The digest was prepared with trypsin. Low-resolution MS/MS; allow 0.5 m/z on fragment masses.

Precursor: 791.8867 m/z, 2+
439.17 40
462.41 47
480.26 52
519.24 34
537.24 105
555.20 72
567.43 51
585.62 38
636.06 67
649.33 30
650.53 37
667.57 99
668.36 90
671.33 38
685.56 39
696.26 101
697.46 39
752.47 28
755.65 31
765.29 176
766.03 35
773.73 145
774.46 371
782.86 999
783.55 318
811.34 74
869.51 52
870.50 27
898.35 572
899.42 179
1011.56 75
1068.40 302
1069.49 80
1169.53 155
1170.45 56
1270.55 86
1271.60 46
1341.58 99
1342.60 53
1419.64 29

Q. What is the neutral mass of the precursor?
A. Evaluating 2 × (m/z − 1.00728) gives 1581.759 Da.

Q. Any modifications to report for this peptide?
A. No modifications to list.

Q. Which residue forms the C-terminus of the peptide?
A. Lysine, symbol K.

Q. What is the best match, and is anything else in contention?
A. QLATTGISDEQYEK - very strong

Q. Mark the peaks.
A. 439.17 = y3; 555.20 = b6-17; 567.43 = y4; 671.33 = y12(2+); 696.26 = y5; 697.46 = y5+i; 782.86 = parent-18(2+); 811.34 = y6; 869.51 = b9-18; 898.35 = y7; 899.42 = y7+i; 1011.56 = y8; 1068.40 = y9; 1069.49 = y9+i; 1169.53 = y10; 1170.45 = y10+i; 1270.55 = y11; 1271.60 = y11+i; 1341.58 = y12; 1342.60 = y12+i; 1419.64 = b13-17

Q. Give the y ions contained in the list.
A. y3, y4, y5, y6, y7, y8, y9, y10, y11 and y12.